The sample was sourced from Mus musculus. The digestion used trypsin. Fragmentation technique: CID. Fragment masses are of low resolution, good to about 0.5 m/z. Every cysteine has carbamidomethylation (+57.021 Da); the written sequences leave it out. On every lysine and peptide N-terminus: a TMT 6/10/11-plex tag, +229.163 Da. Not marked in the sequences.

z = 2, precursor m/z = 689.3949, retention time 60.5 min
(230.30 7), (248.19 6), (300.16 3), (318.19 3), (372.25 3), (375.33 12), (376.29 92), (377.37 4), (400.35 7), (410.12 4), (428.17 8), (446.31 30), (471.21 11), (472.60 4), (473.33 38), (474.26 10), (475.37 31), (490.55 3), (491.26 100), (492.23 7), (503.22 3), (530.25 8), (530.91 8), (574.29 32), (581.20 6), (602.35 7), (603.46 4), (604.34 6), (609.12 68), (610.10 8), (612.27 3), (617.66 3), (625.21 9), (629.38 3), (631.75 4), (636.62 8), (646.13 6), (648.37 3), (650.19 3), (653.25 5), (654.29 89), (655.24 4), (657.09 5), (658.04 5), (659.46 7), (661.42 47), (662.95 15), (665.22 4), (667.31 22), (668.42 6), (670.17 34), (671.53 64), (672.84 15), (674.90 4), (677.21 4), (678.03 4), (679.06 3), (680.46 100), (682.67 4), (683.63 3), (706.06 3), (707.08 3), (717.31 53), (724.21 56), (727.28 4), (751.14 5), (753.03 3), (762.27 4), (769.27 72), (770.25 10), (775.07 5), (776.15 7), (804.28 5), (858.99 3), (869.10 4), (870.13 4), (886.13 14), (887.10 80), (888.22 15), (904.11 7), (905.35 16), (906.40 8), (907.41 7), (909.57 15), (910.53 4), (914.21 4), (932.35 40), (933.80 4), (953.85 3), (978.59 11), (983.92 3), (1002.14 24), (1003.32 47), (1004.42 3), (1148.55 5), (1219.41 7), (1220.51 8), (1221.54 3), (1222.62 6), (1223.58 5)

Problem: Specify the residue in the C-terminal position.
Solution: Lysine (K).

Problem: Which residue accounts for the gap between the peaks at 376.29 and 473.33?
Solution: A residue mass of 97.05, that of proline (P), matches the observed gap of 97.04.

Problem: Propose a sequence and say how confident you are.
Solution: GLAMDSTPK
Posterior probability: 0.99

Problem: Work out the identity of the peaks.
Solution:
y1 376.29
y2 473.33
y3 574.29
y4 661.42
y7 978.59
b2 400.35
b3 471.21
b4 602.35
b5 717.31
b6 804.28
b7 905.35
a2 372.25
p-H2O 2+ 680.46
y1 M+1 377.37
y2 M+1 474.26
b7 M+1 906.40

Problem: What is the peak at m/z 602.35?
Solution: m/z 602.35 corresponds to b4, i.e. the first 4 residues (GLAM), charge 1+.

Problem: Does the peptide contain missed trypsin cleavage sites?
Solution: Zero.

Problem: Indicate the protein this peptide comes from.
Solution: Protein misato homolog 1 (Msto1, Q2YDW2), residues 475 to 483.